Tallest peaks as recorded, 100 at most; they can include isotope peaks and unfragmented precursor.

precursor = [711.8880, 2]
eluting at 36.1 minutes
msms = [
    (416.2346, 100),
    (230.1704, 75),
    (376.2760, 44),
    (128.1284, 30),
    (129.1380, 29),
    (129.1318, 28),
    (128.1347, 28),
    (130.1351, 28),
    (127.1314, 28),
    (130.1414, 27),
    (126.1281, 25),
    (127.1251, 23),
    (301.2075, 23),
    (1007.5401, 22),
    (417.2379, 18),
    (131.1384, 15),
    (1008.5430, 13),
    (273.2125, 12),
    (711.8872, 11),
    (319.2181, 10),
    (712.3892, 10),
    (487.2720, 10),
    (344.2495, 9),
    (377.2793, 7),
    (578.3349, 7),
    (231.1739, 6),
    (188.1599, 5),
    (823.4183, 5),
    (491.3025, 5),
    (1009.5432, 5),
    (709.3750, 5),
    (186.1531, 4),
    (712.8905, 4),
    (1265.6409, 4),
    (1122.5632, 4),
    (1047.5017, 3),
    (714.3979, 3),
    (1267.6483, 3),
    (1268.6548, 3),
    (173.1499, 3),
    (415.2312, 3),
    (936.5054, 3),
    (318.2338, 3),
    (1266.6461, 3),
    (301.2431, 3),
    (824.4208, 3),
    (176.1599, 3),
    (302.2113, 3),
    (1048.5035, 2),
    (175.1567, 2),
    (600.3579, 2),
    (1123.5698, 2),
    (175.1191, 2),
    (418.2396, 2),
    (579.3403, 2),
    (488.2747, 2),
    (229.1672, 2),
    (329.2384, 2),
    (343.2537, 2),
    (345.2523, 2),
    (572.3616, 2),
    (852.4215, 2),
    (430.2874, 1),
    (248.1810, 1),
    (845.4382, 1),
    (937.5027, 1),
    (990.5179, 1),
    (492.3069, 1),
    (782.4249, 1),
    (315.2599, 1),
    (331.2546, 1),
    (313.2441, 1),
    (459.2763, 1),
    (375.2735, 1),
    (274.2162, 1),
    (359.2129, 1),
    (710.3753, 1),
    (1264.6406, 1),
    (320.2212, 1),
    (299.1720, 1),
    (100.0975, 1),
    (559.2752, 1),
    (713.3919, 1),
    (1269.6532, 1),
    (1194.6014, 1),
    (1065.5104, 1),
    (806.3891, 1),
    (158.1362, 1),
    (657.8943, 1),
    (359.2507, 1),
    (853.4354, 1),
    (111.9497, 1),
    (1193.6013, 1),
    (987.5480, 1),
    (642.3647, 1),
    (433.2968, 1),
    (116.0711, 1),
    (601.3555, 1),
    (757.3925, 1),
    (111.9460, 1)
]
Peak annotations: 376.28 [y1 +K(+229.16)], 491.30 [y2 +D], 578.33 [y3 +S], 709.38 [y4 +M], 823.42 [y5 +N], 936.51 [y6 +I], 1007.54 [y7 +A], 1122.56 [y8 +N(+0.98)], 301.21 [b1 +(+229.16)-A], 416.23 [b2 +N(+0.98)], 487.27 [b3 +A], 600.36 [b4 +I], 714.40 [b5 +N], 845.44 [b6 +M], 1047.50 [b8 +SD], 359.25 [y1-NH3], 806.39 [y5-NH3], 990.52 [y7-NH3], 273.21 [a1], 459.28 [a3], 572.36 [a4], 711.89 [precursor++], 299.17 [int. AIN], 230.17 [whole tag], 126.13 [tag reporter], 127.13 [tag reporter], 127.13 [tag reporter], 128.13 [tag reporter], 128.13 [tag reporter], 129.13 [tag reporter], 129.14 [tag reporter], 130.14 [tag reporter], 130.14 [tag reporter], 131.14 [tag reporter], 231.17 [whole tag iso1], 274.22 [a1 iso1], 302.21 [b1 iso1], 377.28 [y1 iso1], 417.24 [b2 iso1], 418.24 [b2 iso2], 488.27 [b3 iso1], 492.31 [y2 iso1], 579.34 [y3 iso1], 601.36 [b4 iso1], 710.38 [y4 iso1], 712.39 [precursor++ iso1], 712.89 [precursor++ iso2], 713.39 [precursor++ iso3], 824.42 [y5 iso1], 937.50 [y6 iso1], 1008.54 [y7 iso1], 1009.54 [y7 iso2], 1048.50 [b8 iso1], 1123.57 [y8 iso1]
Candidates:
  (+229.16)-AN(+0.98)AINMSDK(+229.16)	almost certain
Modified residues: a TMT 6/10/11-plex tag on the N-terminus, deamidation on N2 and a TMT 6/10/11-plex tag on K9
Theoretical neutral mass: 1421.7590 Da
Intensity explained: 88%
Backbone bonds with an ion: 8 of 8
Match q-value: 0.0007
Protein match: Nebulin (Neb, A0A571BF58)
Location: 2013-2021
Species: Mus musculus
Neutral mass: 1421.761 Da

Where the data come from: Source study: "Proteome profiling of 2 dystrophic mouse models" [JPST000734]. Species sampled: Mus musculus. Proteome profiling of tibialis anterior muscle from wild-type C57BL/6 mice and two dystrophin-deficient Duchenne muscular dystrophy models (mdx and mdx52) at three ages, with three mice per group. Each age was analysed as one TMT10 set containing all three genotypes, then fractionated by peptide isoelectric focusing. The sample: strain: C57BL/6 background; material: tibialis anterior muscle; health: mixed: healthy and Duchenne muscular dystrophy models; multiplexed genotypes: wild type, mdx, mdx52 (3 mice each); fraction: IEF fraction 15. Digest: trypsin. Precursors were fragmented using HCD; instrument: Q Exactive.